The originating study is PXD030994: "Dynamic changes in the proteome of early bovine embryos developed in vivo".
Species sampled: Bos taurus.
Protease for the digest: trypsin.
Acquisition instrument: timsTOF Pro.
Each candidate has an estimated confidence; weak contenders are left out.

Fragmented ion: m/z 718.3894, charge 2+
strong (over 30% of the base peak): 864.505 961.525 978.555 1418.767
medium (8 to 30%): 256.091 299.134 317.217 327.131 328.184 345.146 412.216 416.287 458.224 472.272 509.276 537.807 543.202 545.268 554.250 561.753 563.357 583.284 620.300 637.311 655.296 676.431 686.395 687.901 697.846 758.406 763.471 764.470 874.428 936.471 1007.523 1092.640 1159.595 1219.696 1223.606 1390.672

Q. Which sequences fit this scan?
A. ESGAINTSLFVLGK (0.99)

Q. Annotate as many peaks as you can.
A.
| m/z | ion |
|---|---|
| 256.091 | b3-H2O |
| 317.217 | y3 |
| 327.131 | b4-H2O |
| 345.146 | b4 |
| 416.287 | y4 |
| 458.224 | b5 |
| 537.807 | y10-NH3++ |
| 554.250 | b6-H2O |
| 563.357 | y5 |
| 655.296 | b7-H2O |
| 676.431 | y6 |
| 763.471 | y7 |
| 864.505 | y8 |
| 961.525 | y9-NH3 |
| 978.555 | y9 |
| 1219.696 | y12 |

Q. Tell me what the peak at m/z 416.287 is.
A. m/z 416.287 is identified as y4, representing the last 4 residues (VLGK), charge 1+.